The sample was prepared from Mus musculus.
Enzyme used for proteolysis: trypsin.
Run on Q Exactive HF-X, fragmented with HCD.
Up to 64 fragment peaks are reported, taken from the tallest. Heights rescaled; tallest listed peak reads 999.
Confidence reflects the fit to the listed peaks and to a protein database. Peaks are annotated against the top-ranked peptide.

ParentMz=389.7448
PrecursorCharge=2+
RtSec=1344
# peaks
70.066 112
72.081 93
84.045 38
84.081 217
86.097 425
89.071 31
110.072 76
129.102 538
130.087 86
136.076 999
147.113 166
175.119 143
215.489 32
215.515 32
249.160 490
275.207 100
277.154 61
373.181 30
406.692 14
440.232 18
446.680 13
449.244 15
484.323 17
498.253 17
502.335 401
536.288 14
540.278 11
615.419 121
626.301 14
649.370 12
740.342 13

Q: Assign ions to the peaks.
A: 84.081 [K-NH3 immonium]; 86.097 [L/I immonium]; 129.102 [y1-H2O]; 130.087 [y1-NH3]; 136.076 [Y immonium]; 147.113 [y1]; 249.160 [a2]; 275.207 [y2]; 277.154 [b2]; 502.335 [y5]; 615.419 [y6]

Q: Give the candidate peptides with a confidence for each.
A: YLGGIKK - 95%

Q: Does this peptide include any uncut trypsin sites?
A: Cleavage did not occur after K6; the total is 1.

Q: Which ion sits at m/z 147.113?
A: The m/z 147.113 peak is y1, meaning the last residue (K), charge 1+.

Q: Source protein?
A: Probable ATP-dependent RNA helicase DDX23 (Ddx23, D3Z0M9), residues 253 to 259.

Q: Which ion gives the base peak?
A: Peak at m/z 136.076, assigned Y immonium: the immonium ion of tyrosine.